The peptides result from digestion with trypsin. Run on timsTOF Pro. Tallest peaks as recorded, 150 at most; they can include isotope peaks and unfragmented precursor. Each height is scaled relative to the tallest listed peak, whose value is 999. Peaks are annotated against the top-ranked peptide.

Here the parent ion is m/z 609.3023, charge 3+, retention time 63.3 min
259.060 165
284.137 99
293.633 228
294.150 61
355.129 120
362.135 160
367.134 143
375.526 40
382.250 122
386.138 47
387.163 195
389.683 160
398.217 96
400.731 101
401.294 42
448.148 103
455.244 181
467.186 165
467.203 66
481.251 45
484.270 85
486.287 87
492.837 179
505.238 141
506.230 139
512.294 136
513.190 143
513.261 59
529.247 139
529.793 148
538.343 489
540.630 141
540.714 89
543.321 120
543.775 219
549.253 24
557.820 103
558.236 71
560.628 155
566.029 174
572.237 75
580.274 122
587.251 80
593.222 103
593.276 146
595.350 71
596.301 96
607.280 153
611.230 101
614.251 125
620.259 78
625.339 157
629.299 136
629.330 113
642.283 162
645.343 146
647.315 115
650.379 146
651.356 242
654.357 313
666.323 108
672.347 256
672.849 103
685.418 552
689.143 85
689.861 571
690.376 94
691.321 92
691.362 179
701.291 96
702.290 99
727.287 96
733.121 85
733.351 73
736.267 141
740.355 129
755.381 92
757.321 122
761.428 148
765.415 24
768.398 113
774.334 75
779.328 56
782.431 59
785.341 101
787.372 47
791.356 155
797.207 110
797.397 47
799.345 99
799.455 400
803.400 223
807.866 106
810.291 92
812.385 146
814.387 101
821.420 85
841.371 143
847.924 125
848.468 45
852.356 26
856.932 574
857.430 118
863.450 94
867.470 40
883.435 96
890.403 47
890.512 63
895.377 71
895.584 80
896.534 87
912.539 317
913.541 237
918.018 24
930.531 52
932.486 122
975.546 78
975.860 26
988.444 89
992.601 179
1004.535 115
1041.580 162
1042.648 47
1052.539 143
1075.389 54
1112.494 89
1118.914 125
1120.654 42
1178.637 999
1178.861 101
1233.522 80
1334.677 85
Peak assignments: int(FHL) (398.217), int(AEHE) (467.186), y8-H2O(2+) (512.294), y4 (538.343), y10-H2O(2+) (645.343), y5 (685.418), y11(2+) (689.861), y6-NH3 (782.431), y6 (799.455), y14-NH3(2+) (847.924), y7 (912.539), y7 M+1 (913.541), y8 (1041.580), y9 (1178.637)
Best match: NADFAEHELNFHLLR - 99%
Modified residues: none; Theoretical neutral mass: 1824.8907 Da; Share of listed intensity explained: 25%; Observed mass: 1824.885 Da; Residues the ladder does not order: N1-F4, A5-E6, H12-R15